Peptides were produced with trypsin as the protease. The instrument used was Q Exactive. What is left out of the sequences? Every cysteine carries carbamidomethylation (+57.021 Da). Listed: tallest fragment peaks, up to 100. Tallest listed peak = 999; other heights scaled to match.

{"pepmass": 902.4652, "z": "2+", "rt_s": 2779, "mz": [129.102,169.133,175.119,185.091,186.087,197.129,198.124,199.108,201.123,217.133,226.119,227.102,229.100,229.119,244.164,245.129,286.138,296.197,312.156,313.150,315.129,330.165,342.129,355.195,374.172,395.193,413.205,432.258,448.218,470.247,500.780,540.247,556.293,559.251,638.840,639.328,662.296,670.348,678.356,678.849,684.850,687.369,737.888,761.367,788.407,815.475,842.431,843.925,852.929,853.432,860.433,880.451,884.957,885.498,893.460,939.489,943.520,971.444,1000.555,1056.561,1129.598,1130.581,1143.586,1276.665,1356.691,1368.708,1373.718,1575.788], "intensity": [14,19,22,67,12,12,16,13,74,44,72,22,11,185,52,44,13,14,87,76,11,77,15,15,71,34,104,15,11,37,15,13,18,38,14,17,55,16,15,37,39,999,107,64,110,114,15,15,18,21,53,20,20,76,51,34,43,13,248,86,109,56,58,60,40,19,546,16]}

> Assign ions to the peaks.
m/z 175.119: y1+
m/z 432.258: y4+
m/z 687.369: y7+
m/z 815.475: y8+
m/z 943.520: y9+
m/z 1000.555: y10+
m/z 500.780: y10++
m/z 1129.598: y11+
m/z 1276.665: y12+
m/z 638.840: y12++
m/z 1373.718: y13+
m/z 737.888: y14++
m/z 788.407: y15++
m/z 852.929: y16++
m/z 229.119: b2+
m/z 330.165: b3+
m/z 670.348: y7-NH3+
m/z 556.293: y11-H2O++
m/z 1356.691: y13-NH3+
m/z 678.356: y13-H2O++
m/z 678.849: y13-NH3++
m/z 843.925: y16-H2O++
m/z 312.156: b3-H2O+
m/z 413.205: b4-H2O+
m/z 971.444: b9-H2O+
m/z 201.123: a2+
m/z 893.460: prec-H2O++
m/z 186.087: int(GQ)
m/z 199.108: int(TP)
m/z 217.133: int(PF-CO)
m/z 245.129: int(PF)
m/z 315.129: int(EGQ)
m/z 374.172: int(PFE)
m/z 559.251: int(PFEGQ)
m/z 853.432: y16++ iso1

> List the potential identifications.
{"VETTPFEGQKPGTSGLR": "very high"}

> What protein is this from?
phosphoglucomutase (alpha-D-glucose-1,6-bisphosphate-dependent) (LOC101267885, A0A3Q7G087), residues 9 to 25.

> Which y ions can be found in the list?
y1, y4, y7, y8, y9, y10, y11, y12, y13, y14, y15 and y16.

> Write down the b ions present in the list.
b2 and b3.